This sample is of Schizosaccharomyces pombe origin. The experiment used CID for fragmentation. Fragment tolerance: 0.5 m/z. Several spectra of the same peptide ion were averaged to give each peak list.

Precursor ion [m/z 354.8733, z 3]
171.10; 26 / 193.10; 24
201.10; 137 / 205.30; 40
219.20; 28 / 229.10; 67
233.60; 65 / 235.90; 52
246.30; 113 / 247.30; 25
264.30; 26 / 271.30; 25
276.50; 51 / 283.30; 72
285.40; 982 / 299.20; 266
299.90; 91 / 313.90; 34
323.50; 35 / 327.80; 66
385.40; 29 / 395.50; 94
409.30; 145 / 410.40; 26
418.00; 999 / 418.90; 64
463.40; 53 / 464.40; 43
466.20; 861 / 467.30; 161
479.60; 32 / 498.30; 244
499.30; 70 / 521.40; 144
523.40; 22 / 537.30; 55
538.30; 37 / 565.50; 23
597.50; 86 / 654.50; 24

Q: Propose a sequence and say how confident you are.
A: DIRIVGYAR
Est. probability: 0.99

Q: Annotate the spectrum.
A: 201.10 a2, 246.30 y2, 283.30 y5++, 299.20 b5++, 327.80 b6++, 385.40 b3, 409.30 y3 or b7++, 418.00 y7++, 466.20 y4, 467.30 y4 13C, 498.30 b4, 499.30 b4 13C, 597.50 b5, 654.50 b6